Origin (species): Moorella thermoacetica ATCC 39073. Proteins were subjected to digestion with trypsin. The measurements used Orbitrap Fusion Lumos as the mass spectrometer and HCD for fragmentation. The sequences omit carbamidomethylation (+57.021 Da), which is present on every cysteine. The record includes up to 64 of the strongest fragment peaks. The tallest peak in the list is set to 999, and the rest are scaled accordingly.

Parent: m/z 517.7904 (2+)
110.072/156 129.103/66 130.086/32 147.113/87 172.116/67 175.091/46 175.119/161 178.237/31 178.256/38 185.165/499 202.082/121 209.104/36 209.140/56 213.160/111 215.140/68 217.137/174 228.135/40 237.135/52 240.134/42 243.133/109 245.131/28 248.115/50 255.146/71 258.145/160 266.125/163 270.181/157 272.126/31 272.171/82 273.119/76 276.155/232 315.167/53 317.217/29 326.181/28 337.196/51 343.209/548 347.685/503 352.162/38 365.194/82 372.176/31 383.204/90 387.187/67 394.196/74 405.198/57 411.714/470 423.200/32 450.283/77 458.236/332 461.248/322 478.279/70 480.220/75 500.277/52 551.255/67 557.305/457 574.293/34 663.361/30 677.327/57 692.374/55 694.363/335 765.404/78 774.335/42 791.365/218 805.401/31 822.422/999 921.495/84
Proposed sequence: LVGAHVDAPR (99%)
Modifications: none
Molecular formula: C45H75N15O13
Backbone bonds with an ion: 9 of 9
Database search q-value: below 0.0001
Observed mass: 1033.566 Da
Stretches of unproven order: none
Marked peaks: imm. H at 110.07 | y1 at 175.12 | a2 at 185.17 | int(AH) at 209.10 | int(HV-CO) at 209.14 | b2 at 213.16 | int(VGA) at 228.14 | int(HV) at 237.14 | y2-NH3 at 255.15 | int(GAH) at 266.13 | b3 at 270.18 | y2 at 272.17 | y3-NH3 at 326.18 | y3 at 343.21 | y6^2 at 347.69 | int(HVD) at 352.16 | int(VGAH) at 365.19 | y7^2 at 383.20 | y8^2 at 411.71 | int(AHVD) at 423.20 | a5 at 450.28 | y4 at 458.24 | y9^2 at 461.25 | b5 at 478.28 | y5 at 557.31 | b7 at 692.37 | y6 at 694.36 | y7 at 765.40 | y8-NH3 at 805.40 | y8 at 822.42 | y9 at 921.50